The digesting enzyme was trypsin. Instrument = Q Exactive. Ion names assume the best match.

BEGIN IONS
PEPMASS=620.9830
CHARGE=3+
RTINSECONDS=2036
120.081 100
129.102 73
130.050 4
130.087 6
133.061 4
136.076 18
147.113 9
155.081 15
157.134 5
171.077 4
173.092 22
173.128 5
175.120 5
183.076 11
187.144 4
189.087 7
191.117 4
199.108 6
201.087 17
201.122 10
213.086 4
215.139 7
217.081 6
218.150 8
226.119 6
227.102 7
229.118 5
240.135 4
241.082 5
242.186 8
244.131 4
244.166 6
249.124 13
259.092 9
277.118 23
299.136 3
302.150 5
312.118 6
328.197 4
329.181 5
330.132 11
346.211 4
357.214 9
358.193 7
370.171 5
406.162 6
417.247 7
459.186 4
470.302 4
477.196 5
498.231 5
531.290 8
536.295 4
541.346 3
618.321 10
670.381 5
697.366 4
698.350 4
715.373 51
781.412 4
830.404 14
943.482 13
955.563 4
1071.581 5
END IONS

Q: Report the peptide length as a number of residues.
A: Residues: 17.

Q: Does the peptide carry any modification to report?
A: No, nothing to report.

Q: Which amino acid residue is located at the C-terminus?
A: It is lysine (K).

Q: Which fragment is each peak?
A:
147.113 → y1
218.150 → y2
346.211 → y3
417.247 → y4
531.290 → y5
618.321 → y6
715.373 → y7
358.193 → y7++
830.404 → y8
943.482 → y9
1071.581 → y10
536.295 → y10++
201.087 → b2
477.196 → b4
129.102 → y1-H2O
130.087 → y1-NH3
201.122 → y2-NH3
328.197 → y3-H2O
329.181 → y3-NH3
697.366 → y7-H2O
698.350 → y7-NH3
183.076 → b2-H2O
459.186 → b4-H2O
173.092 → a2
213.086 → int(DP)
229.118 → int(LD)
241.082 → int(EE-H2O)
242.186 → int(LK)
249.124 → int(FE-CO)
259.092 → int(EE)
277.118 → int(FE)
299.136 → int(PSN)
312.118 → int(EEA-H2O)
330.132 → int(EEA)
357.214 → int(KLD)
370.171 → int(PSNA)
406.162 → int(FEE)
498.231 → int(PSNAQ)
120.081 → imm F

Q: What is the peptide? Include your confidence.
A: EAFEEALKLDPSNAQAK
Probability correct: 0.98

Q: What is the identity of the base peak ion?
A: m/z 120.081 corresponds to imm F, i.e. the immonium ion of phenylalanine.

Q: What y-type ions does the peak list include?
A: y1, y2, y3, y4, y5, y6, y7, y8, y9 and y10.

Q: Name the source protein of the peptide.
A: Heat shock protein (AA0117_g7354, A0A4Q4NEJ0, Alternaria alternata), residues 91 to 107.

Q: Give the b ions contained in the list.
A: b2 and b4.